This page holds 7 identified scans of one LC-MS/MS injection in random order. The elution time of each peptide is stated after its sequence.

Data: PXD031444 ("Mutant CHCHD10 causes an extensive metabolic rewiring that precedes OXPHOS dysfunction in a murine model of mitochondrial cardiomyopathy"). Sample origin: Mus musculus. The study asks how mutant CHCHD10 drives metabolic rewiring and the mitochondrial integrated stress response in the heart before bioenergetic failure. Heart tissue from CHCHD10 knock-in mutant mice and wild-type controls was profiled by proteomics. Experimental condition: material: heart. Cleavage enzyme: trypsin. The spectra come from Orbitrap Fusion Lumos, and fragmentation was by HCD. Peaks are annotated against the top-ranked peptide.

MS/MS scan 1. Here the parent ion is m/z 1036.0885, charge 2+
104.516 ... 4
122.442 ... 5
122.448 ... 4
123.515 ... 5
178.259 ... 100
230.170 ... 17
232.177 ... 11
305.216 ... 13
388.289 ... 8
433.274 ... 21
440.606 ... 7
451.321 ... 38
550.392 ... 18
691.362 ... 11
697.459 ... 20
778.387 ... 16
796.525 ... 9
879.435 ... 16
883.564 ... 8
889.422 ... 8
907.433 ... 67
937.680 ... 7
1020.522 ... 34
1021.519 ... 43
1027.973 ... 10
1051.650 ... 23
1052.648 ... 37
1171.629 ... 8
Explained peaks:
y1: 451.321
y2: 550.392
y3: 697.459
y4: 796.525
y5: 883.564
y7: 1051.650
b1: 433.274
b3: 691.362
b4: 778.387
b5: 907.433
b6: 1020.522
b5-H2O: 889.422
a5: 879.435
tag ion: 305.216
b6 iso1: 1021.519
ID: [+304.2071]-QEESEIPASVFVK[+304.2071] - secure, 99%
RT: 70.0 min

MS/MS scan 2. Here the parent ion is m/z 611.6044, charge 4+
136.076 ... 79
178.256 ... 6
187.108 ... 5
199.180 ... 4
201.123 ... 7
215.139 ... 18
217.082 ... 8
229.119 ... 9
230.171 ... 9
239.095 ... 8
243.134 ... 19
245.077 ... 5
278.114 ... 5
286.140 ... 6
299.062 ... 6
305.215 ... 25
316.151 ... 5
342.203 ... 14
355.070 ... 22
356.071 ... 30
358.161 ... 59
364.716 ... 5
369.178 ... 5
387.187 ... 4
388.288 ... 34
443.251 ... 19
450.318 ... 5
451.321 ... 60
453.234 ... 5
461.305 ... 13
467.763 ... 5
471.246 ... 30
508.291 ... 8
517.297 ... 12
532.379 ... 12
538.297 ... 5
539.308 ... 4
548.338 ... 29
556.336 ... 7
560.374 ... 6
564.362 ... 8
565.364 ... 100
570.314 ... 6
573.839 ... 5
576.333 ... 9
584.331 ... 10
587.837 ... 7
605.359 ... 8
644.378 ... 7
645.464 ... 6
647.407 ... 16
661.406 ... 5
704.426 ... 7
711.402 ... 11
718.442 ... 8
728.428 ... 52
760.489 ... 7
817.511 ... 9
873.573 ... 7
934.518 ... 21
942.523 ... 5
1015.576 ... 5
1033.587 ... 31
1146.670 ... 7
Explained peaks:
y1: 451.321
y2: 565.364
y3: 728.428
y3^2: 364.716
y5: 942.523
b2: 243.134
b3: 358.161
b4: 471.246
b5: 584.331
b9^2: 644.378
y2-NH3: 548.338
y3-NH3: 711.402
y7-NH3^2: 570.314
b4-H2O: 453.234
a2: 215.139
a4: 443.251
a5: 556.336
int DL-CO: 201.123
int TD: 217.082
int DL: 229.119
int ED: 245.077
int YN: 278.114
int DGL: 286.140
int TDV: 316.151
int DLI: 342.203
int DGLT: 387.187
int VK[+304.2071]: 532.379
int K[+304.2071]DG: 605.359
int IVK[+304.2071]: 645.464
int VK[+304.2071]D: 647.407
int VK[+304.2071]DG: 704.426
int K[+304.2071]DGL: 718.442
int IVK[+304.2071]D: 760.489
immonium Y: 136.076
tag ion: 305.215
ID: LEDLIVK[+304.2071]DGLTDVYNK[+304.2071] - secure, 99%
RT: 73.3 min

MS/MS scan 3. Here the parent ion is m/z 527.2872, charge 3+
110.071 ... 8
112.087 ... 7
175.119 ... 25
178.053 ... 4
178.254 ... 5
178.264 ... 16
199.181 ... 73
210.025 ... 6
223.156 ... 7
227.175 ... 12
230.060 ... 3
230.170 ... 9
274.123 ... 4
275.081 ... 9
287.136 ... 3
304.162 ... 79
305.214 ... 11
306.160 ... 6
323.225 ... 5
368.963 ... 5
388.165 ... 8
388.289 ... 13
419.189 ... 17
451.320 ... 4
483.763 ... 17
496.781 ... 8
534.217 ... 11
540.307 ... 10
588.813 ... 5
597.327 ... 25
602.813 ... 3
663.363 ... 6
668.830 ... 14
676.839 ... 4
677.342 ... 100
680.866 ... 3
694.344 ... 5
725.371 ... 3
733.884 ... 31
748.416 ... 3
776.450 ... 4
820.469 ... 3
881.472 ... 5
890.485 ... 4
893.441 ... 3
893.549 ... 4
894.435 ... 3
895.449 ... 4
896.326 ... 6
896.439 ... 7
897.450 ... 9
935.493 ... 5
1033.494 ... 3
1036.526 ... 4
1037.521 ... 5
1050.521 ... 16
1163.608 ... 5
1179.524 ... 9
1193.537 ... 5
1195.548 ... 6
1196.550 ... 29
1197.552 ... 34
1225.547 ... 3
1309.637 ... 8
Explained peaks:
y1: 175.119
y2: 304.162
y3: 419.189
y4: 534.217
y5^2: 483.763
y6^2: 540.307
y7^2: 597.327
y8^2: 677.342
y9^2: 733.884
b2: 227.175
y2-NH3: 287.136
y7-NH3^2: 588.813
y8-NH3^2: 668.830
y9-NH3^2: 725.371
a2: 199.181
int IC[+57.0215]: 274.123
int C[+57.0215]N: 275.081
int IC[+57.0215]N: 388.165
int K[+304.2071]DD: 663.363
int LK[+304.2071]DD: 776.450
int C[+57.0215]NLK[+304.2071]: 820.469
immonium R-NH3: 112.087
tag ion: 305.214
ID: IIC[+57.0215]NLK[+304.2071]DDER - secure, 99%
RT: 23.6 min

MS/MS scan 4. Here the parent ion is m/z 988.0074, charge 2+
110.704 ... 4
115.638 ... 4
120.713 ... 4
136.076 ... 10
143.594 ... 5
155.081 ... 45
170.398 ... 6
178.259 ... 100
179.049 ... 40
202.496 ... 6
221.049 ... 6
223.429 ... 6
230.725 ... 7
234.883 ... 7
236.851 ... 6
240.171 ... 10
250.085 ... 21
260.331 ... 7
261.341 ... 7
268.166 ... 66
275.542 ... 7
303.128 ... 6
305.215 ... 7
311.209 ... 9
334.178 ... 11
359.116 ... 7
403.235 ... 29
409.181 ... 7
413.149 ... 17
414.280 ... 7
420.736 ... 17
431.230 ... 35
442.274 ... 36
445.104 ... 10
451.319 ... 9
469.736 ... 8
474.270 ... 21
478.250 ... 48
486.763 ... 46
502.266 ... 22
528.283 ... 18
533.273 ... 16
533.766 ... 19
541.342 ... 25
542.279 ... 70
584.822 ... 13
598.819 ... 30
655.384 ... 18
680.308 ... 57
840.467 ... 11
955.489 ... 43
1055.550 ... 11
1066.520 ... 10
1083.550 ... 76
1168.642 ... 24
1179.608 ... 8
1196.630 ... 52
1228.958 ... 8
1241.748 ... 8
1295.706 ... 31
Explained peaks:
y1: 179.049
y2: 250.085
y3: 413.149
y6: 680.308
b1: 442.274
b2: 541.342
b3: 655.384
b5: 840.467
b6: 955.489
b7: 1083.550
b7^2: 542.279
b8: 1196.630
b8^2: 598.819
b9: 1295.706
b7-NH3: 1066.520
b7-H2O^2: 533.273
b7-NH3^2: 533.766
b8-NH3: 1179.608
a1: 414.280
a7: 1055.550
a8: 1168.642
int PG: 155.081
int PGL: 268.166
int GLY: 334.178
int PGLY: 431.230
int PGLYA: 502.266
immonium Y: 136.076
tag ion: 305.215
ID: [+304.2071]-HVNGQDQIVPGLYAC[+57.0215] - secure, 99%
RT: 57.1 min

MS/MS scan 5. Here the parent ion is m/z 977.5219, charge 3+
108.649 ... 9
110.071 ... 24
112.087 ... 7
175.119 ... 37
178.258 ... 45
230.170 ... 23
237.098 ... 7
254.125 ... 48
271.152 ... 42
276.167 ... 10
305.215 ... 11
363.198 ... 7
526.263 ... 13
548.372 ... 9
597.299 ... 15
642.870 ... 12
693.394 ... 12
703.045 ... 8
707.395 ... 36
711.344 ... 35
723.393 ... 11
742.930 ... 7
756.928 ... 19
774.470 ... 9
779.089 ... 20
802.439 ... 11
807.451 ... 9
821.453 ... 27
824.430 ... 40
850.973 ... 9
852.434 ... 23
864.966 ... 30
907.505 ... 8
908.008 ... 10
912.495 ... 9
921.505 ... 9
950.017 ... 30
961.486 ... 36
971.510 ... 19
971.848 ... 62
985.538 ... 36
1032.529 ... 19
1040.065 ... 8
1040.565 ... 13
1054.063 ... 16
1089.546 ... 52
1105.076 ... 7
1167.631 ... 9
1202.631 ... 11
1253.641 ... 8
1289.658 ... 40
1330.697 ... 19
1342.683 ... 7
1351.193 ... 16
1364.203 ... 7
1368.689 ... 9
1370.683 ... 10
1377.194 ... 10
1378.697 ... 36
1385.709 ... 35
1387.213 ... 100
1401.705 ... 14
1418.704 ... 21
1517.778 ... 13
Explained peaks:
y1: 175.119
y2: 276.167
y3: 363.198
y4: 526.263
y5: 597.299
y6: 711.344
y7: 824.430
y8: 961.486
y9: 1032.529
y10: 1089.546
y11: 1202.631
y12: 1289.658
y13: 1418.704
y14: 1517.778
y16^2: 1040.065
y22^2: 1330.697
b2: 271.152
b7: 723.393
b8: 852.434
b9^2: 642.870
b10^2: 707.395
b11^2: 756.928
b12^2: 821.453
b13^2: 864.966
b14^2: 921.505
b15^2: 950.017
b16^2: 985.538
b17^2: 1054.063
b19^2: 1167.631
b2-NH3: 254.125
b14-H2O^2: 912.495
precursor-H2O^3: 971.510
precursor-NH3^3: 971.848
immonium H: 110.071
immonium R-NH3: 112.087
tag ion: 305.215
y16^2 iso1: 1040.565
ID: NRPGNALEK[+304.2071]EVESIGAHLNAYSTR - secure, 99%
RT: 72.0 min

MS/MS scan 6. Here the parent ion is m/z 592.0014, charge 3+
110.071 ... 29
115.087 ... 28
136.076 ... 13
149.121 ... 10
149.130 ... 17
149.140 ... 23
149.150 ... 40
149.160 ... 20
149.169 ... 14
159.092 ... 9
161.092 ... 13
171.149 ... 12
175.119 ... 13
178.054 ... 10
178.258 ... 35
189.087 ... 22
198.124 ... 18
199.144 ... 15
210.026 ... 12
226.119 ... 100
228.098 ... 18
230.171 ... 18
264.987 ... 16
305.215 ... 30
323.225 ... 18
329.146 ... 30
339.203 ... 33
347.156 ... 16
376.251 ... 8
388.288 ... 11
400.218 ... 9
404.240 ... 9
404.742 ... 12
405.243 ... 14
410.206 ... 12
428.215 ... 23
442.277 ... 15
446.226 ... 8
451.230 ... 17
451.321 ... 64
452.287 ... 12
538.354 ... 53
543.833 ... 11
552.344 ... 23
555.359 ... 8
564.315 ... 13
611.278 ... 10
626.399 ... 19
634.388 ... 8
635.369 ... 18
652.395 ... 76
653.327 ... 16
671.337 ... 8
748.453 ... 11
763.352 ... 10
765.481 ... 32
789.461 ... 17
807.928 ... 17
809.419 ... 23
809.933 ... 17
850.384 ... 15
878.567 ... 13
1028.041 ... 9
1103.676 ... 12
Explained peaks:
y1: 451.321
y2: 538.354
y3: 652.395
y4: 765.481
y5: 878.567
y7: 1103.676
y7^2: 552.344
b2: 189.087
b4: 347.156
b5: 446.226
b7: 671.337
y3-H2O: 634.388
y3-NH3: 635.369
y4-NH3: 748.453
y7-NH3^2: 543.833
b3-H2O: 228.098
b4-H2O: 329.146
b5-H2O: 428.215
b7-H2O: 653.327
a2: 161.092
int PQL: 339.203
int PQPQ: 451.230
int PQLL: 452.287
int PQPQL: 564.315
tag ion: 305.215
ID: TSGTVPQPQLLNSK[+304.2071] - probable, 90%
RT: 46.5 min

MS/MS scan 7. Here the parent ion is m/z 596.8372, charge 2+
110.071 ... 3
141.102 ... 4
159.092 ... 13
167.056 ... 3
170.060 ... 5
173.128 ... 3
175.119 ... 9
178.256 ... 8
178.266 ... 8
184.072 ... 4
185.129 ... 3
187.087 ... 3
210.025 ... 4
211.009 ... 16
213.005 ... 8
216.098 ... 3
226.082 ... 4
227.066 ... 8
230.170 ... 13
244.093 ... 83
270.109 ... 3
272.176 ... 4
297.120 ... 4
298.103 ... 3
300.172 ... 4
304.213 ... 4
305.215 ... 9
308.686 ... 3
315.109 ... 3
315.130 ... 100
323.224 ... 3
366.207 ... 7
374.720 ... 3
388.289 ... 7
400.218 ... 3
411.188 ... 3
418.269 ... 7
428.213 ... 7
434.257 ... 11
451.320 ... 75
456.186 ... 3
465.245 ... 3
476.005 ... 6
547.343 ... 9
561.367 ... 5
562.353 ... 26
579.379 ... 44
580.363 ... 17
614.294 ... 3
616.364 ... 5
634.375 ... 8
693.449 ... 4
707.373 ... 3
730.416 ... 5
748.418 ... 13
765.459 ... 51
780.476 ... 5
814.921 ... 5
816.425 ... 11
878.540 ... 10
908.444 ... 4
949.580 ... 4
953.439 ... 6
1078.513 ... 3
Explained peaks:
y1: 451.320
y2: 579.379
y3: 765.459
y4: 878.540
y5: 949.580
b2: 244.093
b3: 315.130
b4: 428.213
b5: 614.294
y2-H2O: 561.367
y2-NH3: 562.353
b2-H2O: 226.082
b2-NH3: 227.066
b3-H2O: 297.120
b3-NH3: 298.103
b4-NH3: 411.188
a2: 216.098
a4: 400.218
int AL: 185.129
int LW-CO: 272.176
int LW: 300.172
immonium W: 159.092
tag ion: 305.215
ID: DQALWQK[+304.2071] - secure, 98%
RT: 43.0 min